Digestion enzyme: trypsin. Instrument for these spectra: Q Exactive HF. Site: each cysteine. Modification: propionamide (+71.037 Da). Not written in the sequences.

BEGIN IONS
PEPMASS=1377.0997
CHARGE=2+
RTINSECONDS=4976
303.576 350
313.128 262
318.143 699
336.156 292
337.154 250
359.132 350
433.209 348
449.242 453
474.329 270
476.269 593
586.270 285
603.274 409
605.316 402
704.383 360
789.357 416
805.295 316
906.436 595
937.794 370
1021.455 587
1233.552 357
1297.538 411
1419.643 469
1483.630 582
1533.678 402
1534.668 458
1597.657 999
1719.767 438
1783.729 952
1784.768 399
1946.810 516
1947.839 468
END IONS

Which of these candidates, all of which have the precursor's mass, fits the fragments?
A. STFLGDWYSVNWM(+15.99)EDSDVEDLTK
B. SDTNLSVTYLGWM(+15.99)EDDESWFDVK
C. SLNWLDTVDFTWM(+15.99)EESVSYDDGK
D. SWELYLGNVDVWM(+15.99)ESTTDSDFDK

A, peptide STFLGDWYSVNWM(+15.99)EDSDVEDLTK. b and y ions matched: 11 for A, 0 for B, 0 for C and 0 for D.

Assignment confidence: 99%
Fragment matches:
1597.657: y(13)+
318.143: b(3)-H2O+
906.436: y(8)+
476.269: y(4)+
1021.455: y(9)+
1483.630: y(12)+
1946.810: y(16)+
449.242: b(4)+
1719.767: y(15)-CH4SO+
789.357: b(7)-H2O+
1297.538: y(11)+
603.274: b(6)-H2O+
605.316: y(5)+
704.383: y(6)+
359.132: int. GDW
433.209: int. FLGD
336.156: b(3)+